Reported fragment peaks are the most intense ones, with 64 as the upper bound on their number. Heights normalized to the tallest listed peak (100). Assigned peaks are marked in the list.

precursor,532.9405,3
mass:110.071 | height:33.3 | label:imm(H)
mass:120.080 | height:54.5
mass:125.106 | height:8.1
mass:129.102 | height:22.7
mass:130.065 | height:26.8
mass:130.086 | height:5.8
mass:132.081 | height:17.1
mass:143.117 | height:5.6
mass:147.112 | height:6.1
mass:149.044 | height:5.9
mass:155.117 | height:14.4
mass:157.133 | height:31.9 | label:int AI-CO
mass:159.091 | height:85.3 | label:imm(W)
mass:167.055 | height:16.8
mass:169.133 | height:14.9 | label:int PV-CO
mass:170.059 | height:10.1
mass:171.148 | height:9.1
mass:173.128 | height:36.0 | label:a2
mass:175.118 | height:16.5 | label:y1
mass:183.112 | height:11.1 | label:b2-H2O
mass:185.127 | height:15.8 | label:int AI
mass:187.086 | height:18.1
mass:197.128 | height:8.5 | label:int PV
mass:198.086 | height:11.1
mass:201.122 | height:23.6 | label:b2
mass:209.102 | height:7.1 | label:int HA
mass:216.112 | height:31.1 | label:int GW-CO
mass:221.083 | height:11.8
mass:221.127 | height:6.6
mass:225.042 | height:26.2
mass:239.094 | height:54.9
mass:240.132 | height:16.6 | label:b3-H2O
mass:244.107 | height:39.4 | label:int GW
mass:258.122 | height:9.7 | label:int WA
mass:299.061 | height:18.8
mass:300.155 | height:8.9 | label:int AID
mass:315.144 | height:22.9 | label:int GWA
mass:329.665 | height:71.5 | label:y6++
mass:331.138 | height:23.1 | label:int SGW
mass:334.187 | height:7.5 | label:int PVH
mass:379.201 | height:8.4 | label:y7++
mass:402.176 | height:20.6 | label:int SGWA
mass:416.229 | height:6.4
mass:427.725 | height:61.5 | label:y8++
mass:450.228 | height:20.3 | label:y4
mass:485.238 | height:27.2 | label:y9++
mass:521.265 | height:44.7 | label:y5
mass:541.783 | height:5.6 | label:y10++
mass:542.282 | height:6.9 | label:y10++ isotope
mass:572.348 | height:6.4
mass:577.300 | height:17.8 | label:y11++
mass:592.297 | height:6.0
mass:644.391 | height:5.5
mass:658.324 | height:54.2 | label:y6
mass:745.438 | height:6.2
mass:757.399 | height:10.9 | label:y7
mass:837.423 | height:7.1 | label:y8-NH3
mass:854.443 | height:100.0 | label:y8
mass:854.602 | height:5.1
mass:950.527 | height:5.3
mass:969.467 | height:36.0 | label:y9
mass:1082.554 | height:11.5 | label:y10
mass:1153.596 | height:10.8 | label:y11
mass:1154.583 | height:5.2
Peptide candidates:
1. LSGWAIDPVHATSSR	near certain, 99%
Calculated mass: 1595.8056 Da
Precursor mass error: -3.7 ppm
Intensity explained: 71%
Backbone bonds with an ion: 10 of 14
Protein's organism: Nitrospira moscoviensis
Observed mass: 1595.800 Da

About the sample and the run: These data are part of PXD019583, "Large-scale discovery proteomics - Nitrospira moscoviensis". The biological source of the sample is Nitrospira moscoviensis. Recorded for this sample: run type: fraction series; strain: M-1; genome: NZ_CP011801.1; material: cells; medium: NOB mineral salts medium with nitrite; setting: membrane bioreactor, steady state; extract: soluble protein fraction, high pH reversed-phase fractionated; fraction: high pH fraction 6. Cleavage enzyme: trypsin. Source instrument: Q Exactive.